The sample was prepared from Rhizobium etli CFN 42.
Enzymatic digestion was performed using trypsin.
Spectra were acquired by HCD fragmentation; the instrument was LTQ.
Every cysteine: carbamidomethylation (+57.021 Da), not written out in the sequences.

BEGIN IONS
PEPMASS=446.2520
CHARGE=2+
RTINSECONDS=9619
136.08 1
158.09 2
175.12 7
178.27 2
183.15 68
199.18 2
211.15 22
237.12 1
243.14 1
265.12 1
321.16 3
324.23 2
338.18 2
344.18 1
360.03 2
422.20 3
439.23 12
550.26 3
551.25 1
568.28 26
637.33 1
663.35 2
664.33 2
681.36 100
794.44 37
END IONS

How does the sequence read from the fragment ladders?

The neutral mass of the precursor (m/z 446.2520, 2+) is 890.489 Da.

y series, read from the C-terminus, beginning at water plus a proton (19.018):
y1 175.12: +156.10 = R
y2 338.18: +163.06 = Y
y3 439.23: +101.05 = T
y4 568.28: +129.05 = E
y5 681.36: +113.08 = L/I
y6 794.44: +113.08 = L/I
Last y -> MH+ (whole peptide): 97.06 = P

b-ion series, N-terminus onward, starting at 1.007 (a proton):
b2 211.15: +210.14 = tentatively L/I + P, order unknown
b3 324.23: +113.08 = L/I

The peptide assignment is PIIETYR, for which the calculated mass is 890.486 Da. Note that the steps do not separate L from I.

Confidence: 99%
Assignments: y(5)+ 681.36, a(2)+ 183.15, y(6)+ 794.44, y(4)+ 568.28, b(2)+ 211.15, y(3)+ 439.23, y(1)+ 175.12, y(2)-NH3+ 321.16, y(3)-NH3+ 422.20, y(4)-H2O+ 550.26, b(3)+ 324.23, y(5)-NH3+ 664.33, y(5)-H2O+ 663.35, y(2)+ 338.18, y(1)-NH3+ 158.09, int(TY) 265.12, int(IET) 344.18, int(IE) 243.14, y(4)-NH3+ 551.25, imm Y 136.08, int(TY-CO) 237.12